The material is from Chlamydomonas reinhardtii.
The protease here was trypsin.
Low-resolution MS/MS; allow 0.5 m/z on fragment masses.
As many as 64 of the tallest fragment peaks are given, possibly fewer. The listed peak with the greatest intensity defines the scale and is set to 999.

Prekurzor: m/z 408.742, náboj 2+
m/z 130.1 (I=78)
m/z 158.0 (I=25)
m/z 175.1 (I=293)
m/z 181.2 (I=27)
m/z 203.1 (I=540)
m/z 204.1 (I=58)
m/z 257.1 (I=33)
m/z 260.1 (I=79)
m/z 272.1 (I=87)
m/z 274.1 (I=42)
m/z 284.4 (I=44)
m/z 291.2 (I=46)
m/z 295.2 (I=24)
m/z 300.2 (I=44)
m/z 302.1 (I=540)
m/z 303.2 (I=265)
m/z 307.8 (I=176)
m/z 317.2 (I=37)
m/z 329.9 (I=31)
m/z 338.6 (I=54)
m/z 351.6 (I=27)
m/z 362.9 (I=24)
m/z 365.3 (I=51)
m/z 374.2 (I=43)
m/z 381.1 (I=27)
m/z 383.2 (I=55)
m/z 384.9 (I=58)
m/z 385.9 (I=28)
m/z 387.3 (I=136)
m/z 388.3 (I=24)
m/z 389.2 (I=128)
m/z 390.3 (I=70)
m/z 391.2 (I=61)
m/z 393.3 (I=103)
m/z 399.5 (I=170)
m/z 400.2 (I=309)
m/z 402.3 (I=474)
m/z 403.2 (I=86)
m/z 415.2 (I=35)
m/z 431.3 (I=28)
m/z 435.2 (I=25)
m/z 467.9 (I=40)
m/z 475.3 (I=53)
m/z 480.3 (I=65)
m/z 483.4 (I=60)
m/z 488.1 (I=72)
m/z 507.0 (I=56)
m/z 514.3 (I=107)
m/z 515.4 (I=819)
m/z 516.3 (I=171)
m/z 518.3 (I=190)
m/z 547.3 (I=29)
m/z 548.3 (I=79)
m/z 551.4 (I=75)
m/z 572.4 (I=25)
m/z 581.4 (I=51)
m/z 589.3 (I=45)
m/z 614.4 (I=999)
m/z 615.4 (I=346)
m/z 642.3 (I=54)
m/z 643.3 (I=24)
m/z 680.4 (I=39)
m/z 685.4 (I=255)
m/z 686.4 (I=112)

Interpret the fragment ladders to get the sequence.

The precursor at m/z 408.742, charge 2+, has a neutral mass of 815.469 Da.

y series, C-terminal residue first, counted from water plus a proton (19.018):
y2 303.2: +284.2 = a mass that would fit F + H, or H + M(+15.99), or K/Q + R
y3 402.3: +99.1 = V
y4 515.4: +113.1 = L/I
y5 614.4: +99.0 = V
y6 685.4: +71.0 = A
Whole peptide (MH+) minus the last y ion: 131.1 = M

b ladder, read from the N-terminal end, beginning with a proton (1.007):
b2 203.1: +202.1 = a mass that would fit A + M, or D + S, or T + T
b3 302.1: +99.0 = V
b4 415.2: +113.1 = L/I
b5 514.3: +99.1 = V
b6 642.3: +128.0 = K/Q
Subtracting water and the last b ion from MH+: 156.2 = R

The peptide assignment is MAVLVQR, for which the calculated mass is 815.469 Da. Telling L from I or K from Q takes more than these masses.

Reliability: confident, 99%
Ion assignments: 614.4 y_5, 515.4 y_4, 203.1 b_2, 302.1 b_3, 402.3 y_3, 615.4 y_5 M+1, 175.1 y_1 or a_2, 303.2 y_2, 685.4 y_6, 307.8 y_5^2, 516.3 y_4 M+1, 387.3 a_4, 686.4 y_6 M+1, 514.3 b_5, 403.2 y_3 M+1, 642.3 b_6, 274.1 a_3, 415.2 b_4, 643.3 b_6 M+1